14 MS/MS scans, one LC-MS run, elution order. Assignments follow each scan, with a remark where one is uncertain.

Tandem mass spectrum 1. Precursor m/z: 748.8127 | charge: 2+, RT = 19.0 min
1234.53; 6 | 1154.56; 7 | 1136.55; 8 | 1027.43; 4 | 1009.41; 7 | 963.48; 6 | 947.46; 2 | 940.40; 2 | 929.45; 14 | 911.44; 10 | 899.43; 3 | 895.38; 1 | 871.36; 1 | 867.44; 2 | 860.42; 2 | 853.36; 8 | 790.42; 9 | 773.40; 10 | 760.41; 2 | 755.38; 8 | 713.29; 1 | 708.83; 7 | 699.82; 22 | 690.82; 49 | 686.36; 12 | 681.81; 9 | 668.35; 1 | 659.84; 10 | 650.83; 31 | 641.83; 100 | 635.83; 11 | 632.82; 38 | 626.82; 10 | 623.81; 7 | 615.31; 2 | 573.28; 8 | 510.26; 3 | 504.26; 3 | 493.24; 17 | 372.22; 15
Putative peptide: RYPSS(ph)ISSS(ph)PQK [0.90]
Formula: C57H95N17O26P2 | Mass error: -0.1 ppm | Bonds covered: 4 of 11 | Protein's organism: Homo sapiens | Residues whose order the peaks leave open: R1-S4, S5-I6, S8-S9, P10-K12
Fragment ions: 372.22 -> y3, 504.26 -> b4, 573.28 -> b5-98, 615.31 -> y6-98, 686.36 -> b6-98, 699.82 -> parent-98(2+), 713.29 -> y6, 773.40 -> b7-98, 853.36 -> b7-18, 860.42 -> b8-98, 871.36 -> b7, 895.38 -> y8-98, 940.40 -> b8-18, 1027.43 -> b9-98

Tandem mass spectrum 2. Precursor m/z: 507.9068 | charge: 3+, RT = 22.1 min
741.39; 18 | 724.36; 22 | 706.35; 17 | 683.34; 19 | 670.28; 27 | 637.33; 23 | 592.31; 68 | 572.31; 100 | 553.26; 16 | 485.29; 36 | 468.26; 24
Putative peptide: GILHTDSQSQS(ph)LR [0.65]; else GILHTDSQS(ph)QSLR [0.25]
Protein's organism: Homo sapiens
Fragment ions for the leading candidate: 485.29 -> y4-98, 572.31 -> y5-98, 637.33 -> b6, 670.28 -> y5, 706.35 -> b7-18, 724.36 -> b7

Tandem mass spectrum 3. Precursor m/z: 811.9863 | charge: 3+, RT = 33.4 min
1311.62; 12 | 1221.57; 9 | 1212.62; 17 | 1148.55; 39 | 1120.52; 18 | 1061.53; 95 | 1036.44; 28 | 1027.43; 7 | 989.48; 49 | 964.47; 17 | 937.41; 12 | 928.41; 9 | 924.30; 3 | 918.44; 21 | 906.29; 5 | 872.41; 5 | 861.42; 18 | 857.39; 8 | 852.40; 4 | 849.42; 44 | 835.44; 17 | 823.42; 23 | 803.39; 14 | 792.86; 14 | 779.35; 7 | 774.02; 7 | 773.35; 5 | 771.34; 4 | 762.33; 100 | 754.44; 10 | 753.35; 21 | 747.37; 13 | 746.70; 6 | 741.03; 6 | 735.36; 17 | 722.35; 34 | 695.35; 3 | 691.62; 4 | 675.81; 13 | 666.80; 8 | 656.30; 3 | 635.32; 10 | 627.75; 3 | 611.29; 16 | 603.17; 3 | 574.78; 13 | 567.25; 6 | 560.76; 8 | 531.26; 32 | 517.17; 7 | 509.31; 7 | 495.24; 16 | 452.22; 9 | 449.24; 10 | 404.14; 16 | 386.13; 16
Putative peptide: TYS(ph)EC(cam)EDGTYSPEISWHHR [0.85]; else T(ph)YSEC(cam)EDGTYSPEISWHHR [0.10]
Formula: C101H141N28O39PS | Mass error: +0.1 ppm | Bonds covered: 12 of 18 | Protein's organism: Homo sapiens | Residues whose order the peaks leave open: T1-E4, G8-T9, H17-R19
Fragment ions for the leading candidate: 449.24 -> y3, 531.26 -> y8(2+), 574.78 -> y9(2+), 635.32 -> y4, 722.35 -> y5, 735.36 -> y12(2+), 792.86 -> y13(2+), 835.44 -> y6, 857.39 -> y14(2+), 924.30 -> b8-98, 928.41 -> y15-18(2+), 937.41 -> y15(2+), 964.47 -> y7, 1036.44 -> y17-98(2+), 1061.53 -> y8, 1148.55 -> y9, 1311.62 -> y10

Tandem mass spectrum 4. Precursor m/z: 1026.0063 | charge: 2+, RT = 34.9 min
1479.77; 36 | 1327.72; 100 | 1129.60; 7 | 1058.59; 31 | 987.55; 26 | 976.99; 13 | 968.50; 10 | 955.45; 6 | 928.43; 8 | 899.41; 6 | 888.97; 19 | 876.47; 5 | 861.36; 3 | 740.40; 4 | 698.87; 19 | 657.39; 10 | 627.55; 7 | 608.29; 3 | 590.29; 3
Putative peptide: ASPVTTS(ph)PTAATTQNPVLSK [0.80]; else AS(ph)PVTTSPTAATTQNPVLSK [0.05]
Protein's organism: Homo sapiens
Fragment ions for the leading candidate: 657.39 -> y6, 698.87 -> y14-98(2+), 987.55 -> y9, 1058.59 -> y10, 1129.60 -> y11, 1327.72 -> y13

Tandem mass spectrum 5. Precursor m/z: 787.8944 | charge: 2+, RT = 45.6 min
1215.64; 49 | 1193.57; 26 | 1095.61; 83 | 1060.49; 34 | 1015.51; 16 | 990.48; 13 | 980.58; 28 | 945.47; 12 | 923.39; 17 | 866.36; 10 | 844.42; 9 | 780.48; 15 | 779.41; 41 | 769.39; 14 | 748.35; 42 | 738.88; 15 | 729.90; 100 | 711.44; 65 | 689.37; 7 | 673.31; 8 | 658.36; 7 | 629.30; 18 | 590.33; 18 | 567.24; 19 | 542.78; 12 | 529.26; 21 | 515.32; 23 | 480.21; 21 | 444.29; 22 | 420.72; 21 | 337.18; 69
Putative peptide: QPGVDSLS(ph)PVASLPK [0.90]
Formula: C66H112N17O25P | Mass error: -0.7 ppm | Bonds covered: 4 of 14 | Protein's organism: Homo sapiens | Residues whose order the peaks leave open: Q1-V4, D5-S8, P9-V10, S12-K15
Fragment ions: 444.29 -> y4, 480.21 -> b5-17, 515.32 -> y5, 567.24 -> b6-17, 711.44 -> y7, 780.48 -> y8-98, 980.58 -> y10-98, 1060.49 -> b10, 1095.61 -> y11-98, 1193.57 -> y11

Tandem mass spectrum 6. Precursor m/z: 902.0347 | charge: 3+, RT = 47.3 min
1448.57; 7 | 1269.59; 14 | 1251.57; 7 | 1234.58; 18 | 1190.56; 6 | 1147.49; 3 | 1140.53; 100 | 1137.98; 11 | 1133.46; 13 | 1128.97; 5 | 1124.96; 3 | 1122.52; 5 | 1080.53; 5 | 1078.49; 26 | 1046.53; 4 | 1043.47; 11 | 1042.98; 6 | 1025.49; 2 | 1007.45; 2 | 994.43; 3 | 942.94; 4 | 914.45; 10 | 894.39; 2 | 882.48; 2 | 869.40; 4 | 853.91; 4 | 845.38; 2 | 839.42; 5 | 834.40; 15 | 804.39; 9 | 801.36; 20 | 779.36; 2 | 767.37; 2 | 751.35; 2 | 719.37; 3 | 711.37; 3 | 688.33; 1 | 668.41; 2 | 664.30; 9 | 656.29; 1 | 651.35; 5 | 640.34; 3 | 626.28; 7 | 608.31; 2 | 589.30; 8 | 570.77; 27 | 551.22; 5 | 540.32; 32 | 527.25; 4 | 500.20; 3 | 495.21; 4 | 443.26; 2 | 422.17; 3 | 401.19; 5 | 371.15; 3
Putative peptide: WKGYTS(ph)DDDTWEPEIHLEDC(cam)K [0.40]; else WKGYT(ph)SDDDTWEPEIHLEDC(cam)K [0.25]; else WKGY(ph)TSDDDTWEPEIHLEDC(cam)K [0.15]; else WKGYTSDDDT(ph)WEPEIHLEDC(cam)K [0.10]
Protein's organism: Homo sapiens
Fragment ions for the leading candidate: 401.19 -> y6(2+), 422.17 -> y3, 551.22 -> y4, 570.77 -> y9(2+), 626.28 -> y10-18(2+), 664.30 -> y5, 801.36 -> y6, 914.45 -> y7, 1025.49 -> y8-18, 1043.47 -> y8, 1122.52 -> y9-18, 1133.46 -> b18-17(2+), 1140.53 -> y9, 1251.57 -> y10-18, 1269.59 -> y10

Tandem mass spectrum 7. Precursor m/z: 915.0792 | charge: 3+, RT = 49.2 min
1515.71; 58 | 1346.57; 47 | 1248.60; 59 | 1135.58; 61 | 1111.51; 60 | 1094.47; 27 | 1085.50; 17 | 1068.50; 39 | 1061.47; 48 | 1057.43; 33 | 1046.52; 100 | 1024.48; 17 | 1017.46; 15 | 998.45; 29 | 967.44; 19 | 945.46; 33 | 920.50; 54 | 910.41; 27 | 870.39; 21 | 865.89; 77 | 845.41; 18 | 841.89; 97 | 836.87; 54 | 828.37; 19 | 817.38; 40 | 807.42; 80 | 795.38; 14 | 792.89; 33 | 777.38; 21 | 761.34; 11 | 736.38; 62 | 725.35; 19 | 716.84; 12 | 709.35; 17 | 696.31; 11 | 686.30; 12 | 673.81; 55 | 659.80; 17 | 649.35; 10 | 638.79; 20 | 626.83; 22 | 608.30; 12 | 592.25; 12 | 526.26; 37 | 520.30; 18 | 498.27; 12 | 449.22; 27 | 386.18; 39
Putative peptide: TPNNVVST(ph)PAPS(ph)PDASQLASSLSSQK [0.65]; else TPNNVVS(ph)TPAPS(ph)PDASQLASSLSSQK [0.15]
Protein's organism: Homo sapiens
Fragment ions for the leading candidate: 498.27 -> a5, 526.26 -> b5, 608.30 -> b6-17, 649.35 -> y6, 736.38 -> y7, 792.89 -> y16-98(2+), 807.42 -> y8, 841.89 -> y16(2+), 920.50 -> y9, 967.44 -> y19-98(2+), 1061.47 -> b10, 1135.58 -> y11

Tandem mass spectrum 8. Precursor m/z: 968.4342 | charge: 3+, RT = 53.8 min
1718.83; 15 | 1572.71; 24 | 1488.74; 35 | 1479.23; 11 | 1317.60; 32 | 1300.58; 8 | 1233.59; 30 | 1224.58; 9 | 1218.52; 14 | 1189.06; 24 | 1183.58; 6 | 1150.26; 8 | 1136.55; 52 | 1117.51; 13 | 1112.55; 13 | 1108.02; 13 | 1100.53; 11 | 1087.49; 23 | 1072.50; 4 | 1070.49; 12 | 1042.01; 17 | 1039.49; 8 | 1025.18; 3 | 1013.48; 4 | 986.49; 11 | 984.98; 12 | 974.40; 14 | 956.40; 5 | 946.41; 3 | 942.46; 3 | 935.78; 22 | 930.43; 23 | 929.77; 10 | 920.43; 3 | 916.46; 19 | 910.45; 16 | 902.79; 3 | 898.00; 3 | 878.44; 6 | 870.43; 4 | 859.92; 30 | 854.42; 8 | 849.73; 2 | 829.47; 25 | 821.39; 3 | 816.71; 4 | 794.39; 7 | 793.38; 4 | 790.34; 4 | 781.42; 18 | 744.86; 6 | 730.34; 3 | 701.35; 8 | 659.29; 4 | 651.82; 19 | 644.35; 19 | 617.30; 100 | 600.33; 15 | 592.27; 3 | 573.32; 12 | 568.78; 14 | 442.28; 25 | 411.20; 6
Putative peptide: EDLAYMNHIMVSVS(ph)PPEEHAMPIGR [0.99]
Formula: C122H192N33O41PS3 | Mass error: -1.6 ppm | Bonds covered: 12 of 24 | Protein's organism: Homo sapiens | Residues whose order the peaks leave open: E1-H8, S12-S14, P22-R25
Fragment ions: 411.20 -> b4-18, 442.28 -> y4, 568.78 -> y10(2+), 573.32 -> y5, 617.30 -> y11(2+), 644.35 -> y6, 651.82 -> y12-98(2+), 659.29 -> b11(2+), 701.35 -> y13-98(2+), 744.86 -> y14-98(2+), 781.42 -> y7, 794.39 -> y15-98(2+), 859.92 -> y16-98(2+), 910.45 -> y8, 916.46 -> y17-98(2+), 935.78 -> parent-98(3+), 956.40 -> b8-18, 974.40 -> b8, 984.98 -> y18-98(2+), 1039.49 -> y9, 1042.01 -> y19-98(2+), 1087.49 -> b9, 1136.55 -> y10, 1189.06 -> y21-98(2+), 1218.52 -> b10, 1224.58 -> y22-98(2+), 1233.59 -> y11, 1300.58 -> b11-17, 1317.60 -> b11, 1488.74 -> y14-98, 1572.71 -> b14-98, 1718.83 -> y16-98

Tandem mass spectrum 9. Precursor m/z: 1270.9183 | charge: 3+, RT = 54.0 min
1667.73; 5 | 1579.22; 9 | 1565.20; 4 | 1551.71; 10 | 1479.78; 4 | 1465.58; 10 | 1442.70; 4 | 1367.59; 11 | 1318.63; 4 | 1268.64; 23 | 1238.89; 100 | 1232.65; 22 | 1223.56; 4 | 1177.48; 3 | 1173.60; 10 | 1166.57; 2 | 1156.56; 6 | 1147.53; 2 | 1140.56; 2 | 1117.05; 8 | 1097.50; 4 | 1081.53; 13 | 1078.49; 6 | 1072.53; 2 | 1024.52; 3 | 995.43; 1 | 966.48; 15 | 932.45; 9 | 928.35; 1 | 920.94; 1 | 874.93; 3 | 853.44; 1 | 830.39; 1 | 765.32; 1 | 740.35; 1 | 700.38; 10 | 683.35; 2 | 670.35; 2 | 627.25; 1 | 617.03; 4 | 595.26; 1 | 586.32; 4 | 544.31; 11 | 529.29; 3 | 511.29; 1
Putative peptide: KEGITGPPADSSKPIGPDDAIDALSSDFTC(cam)GS(ph)PTAAGK [0.85]
Formula: C158H253N42O63PS | Mass error: -0.3 ppm | Bonds covered: 11 of 37 | Protein's organism: Homo sapiens | Residues whose order the peaks leave open: K1-T5, P7-D10, I15-D22, S25-T29, C30-S32, P33-K38
Fragment ions: 511.29 -> b5-18, 529.29 -> b5, 544.31 -> y6, 586.32 -> b6, 670.35 -> y8-98, 683.35 -> b14(2+), 830.39 -> y9-98, 928.35 -> y9, 966.48 -> b10, 1072.53 -> b22-18(2+), 1078.49 -> y11-98, 1081.53 -> b22(2+), 1117.05 -> b23(2+), 1140.56 -> b12, 1173.60 -> b24(2+), 1268.64 -> b13, 1367.59 -> y14-98, 1465.58 -> y14, 1551.71 -> y16-98

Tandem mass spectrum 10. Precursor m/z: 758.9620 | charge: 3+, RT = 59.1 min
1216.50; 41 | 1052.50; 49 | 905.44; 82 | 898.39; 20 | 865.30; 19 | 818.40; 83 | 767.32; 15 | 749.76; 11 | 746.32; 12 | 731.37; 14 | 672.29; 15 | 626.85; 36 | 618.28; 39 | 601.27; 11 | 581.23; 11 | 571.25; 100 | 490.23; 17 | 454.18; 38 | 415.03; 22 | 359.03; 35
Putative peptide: S(ph)VAS(ph)NQSEMEFSSLQDMPK [0.30]; else S(ph)VASNQS(ph)EMEFSSLQDMPK [0.30]; else SVAS(ph)NQS(ph)EMEFSSLQDMPK [0.25]
Protein's organism: Homo sapiens
Fragment ions for the leading candidate: 490.23 -> y4, 618.28 -> y5, 731.37 -> y6, 818.40 -> y7, 865.30 -> b8-98, 905.44 -> y8, 1052.50 -> y9

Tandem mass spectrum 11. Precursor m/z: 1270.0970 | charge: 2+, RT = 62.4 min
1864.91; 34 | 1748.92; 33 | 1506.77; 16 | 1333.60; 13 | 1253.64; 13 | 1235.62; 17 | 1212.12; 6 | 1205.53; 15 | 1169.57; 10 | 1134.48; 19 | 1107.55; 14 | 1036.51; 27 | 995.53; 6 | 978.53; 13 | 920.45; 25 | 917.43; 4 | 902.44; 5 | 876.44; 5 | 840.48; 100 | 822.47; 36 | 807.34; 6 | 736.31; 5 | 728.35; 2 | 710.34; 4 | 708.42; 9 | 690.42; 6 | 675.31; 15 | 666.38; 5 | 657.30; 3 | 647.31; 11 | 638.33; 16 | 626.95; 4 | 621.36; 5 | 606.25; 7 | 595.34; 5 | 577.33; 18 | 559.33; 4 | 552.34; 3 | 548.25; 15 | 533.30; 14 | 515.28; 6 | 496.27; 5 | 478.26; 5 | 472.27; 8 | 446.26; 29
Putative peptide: TPS(ph)PLVLEGTIEQSSPPLS(ph)PTTK [0.30]; else TPSPLVLEGTIEQSS(ph)PPLS(ph)PTTK [0.20]; else TPS(ph)PLVLEGTIEQSS(ph)PPLSPTTK [0.15]; else T(ph)PSPLVLEGTIEQSSPPLS(ph)PTTK [0.10]
Fragment ions for the leading candidate: 446.26 -> y4, 552.34 -> internal-PLVLE, 577.33 -> b6-98, 657.30 -> b6-18, 675.31 -> b6, 690.42 -> b7-98, 822.47 -> y8-98, 902.44 -> y8-18, 917.43 -> b8, 920.45 -> y8, 1253.64 -> y12-98, 1333.60 -> y12-18, 1864.91 -> y17

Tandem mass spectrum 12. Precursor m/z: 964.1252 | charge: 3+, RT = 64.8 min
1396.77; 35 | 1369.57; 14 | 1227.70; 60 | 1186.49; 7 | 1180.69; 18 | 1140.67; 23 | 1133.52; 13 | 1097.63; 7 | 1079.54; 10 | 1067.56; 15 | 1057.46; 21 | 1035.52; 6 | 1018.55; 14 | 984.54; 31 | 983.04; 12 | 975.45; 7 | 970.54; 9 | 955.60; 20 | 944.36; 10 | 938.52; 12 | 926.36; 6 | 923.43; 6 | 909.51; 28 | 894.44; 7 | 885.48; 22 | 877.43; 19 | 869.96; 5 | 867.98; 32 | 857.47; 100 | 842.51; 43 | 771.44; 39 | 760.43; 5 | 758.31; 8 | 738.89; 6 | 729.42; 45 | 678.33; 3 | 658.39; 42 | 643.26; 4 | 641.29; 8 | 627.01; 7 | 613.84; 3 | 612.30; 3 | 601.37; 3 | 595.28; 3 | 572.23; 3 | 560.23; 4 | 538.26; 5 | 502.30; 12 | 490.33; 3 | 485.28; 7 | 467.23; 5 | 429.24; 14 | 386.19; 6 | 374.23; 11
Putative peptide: AAGAGEDADWLEGGS(ph)PVSGQLLAGVQVQK [0.99]
Formula: C121H193N34O46P | Mass error: -0.3 ppm | Bonds covered: 14 of 28 | Protein's organism: Homo sapiens | Residues whose order the peaks leave open: A1-D7, G13-V17, G19-Q20, Q26-K29
Fragment ions: 485.28 -> y4-17, 502.30 -> y4, 572.23 -> b7, 601.37 -> y5, 643.26 -> b8, 658.39 -> y6, 729.42 -> y7, 758.31 -> b9, 842.51 -> y8, 926.36 -> b10-18, 944.36 -> b10, 955.60 -> y9, 1057.46 -> b11, 1140.67 -> y11, 1186.49 -> b12, 1227.70 -> y12, 1369.57 -> b15-98

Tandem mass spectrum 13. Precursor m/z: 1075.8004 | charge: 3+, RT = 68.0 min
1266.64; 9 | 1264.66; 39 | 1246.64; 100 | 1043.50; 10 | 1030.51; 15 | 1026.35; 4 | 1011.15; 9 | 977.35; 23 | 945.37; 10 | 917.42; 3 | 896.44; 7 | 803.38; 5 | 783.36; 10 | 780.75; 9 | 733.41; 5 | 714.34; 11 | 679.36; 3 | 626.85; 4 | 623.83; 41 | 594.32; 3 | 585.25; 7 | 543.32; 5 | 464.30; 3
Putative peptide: KLESSEENLS(ph)S(ph)EDEELPC(cam)FQHLLFGK [0.60]
Fragment ions: 623.83 -> y10(2+), 783.36 -> internal-PC(cam)FQHL, 803.38 -> b7, 917.42 -> b8, 1030.51 -> b9, 1246.64 -> y10

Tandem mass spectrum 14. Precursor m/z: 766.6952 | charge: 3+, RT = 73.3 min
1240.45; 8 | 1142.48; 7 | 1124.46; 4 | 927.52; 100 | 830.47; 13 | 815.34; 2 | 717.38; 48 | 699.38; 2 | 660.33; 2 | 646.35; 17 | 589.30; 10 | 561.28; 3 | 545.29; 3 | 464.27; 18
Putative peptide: EPT(ph)PSIAS(ph)DISLPIATQELR [0.15]; else EPT(ph)PS(ph)IASDISLPIATQELR [0.15]; else EPT(ph)PSIASDIS(ph)LPIATQELR [0.15]; else EPTPS(ph)IAS(ph)DISLPIATQELR [0.05]
Fragment ions for the leading candidate: 464.27 -> y8(2+), 646.35 -> y5, 699.38 -> y6-18, 717.38 -> y6, 830.47 -> y7, 927.52 -> y8, 1240.45 -> b11-18

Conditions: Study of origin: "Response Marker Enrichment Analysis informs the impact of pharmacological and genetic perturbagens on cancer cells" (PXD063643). Taxon: Homo sapiens. Cells lysed in urea buffer, digested with trypsin beads, desalted on C18 plus carbon tips, phosphopeptides enriched with TiO2; label-free LC-MS/MS on a Q Exactive. Sample details: strain: P31/FUJ; material: acute myeloid leukaemia cell line cells; health: acute myeloid leukaemia; treatment: cytarabine; dose: 2 µM; time: 24 h; extract: phosphopeptide enrichment (TiO2). The protease here was trypsin. Recorded on Q Exactive.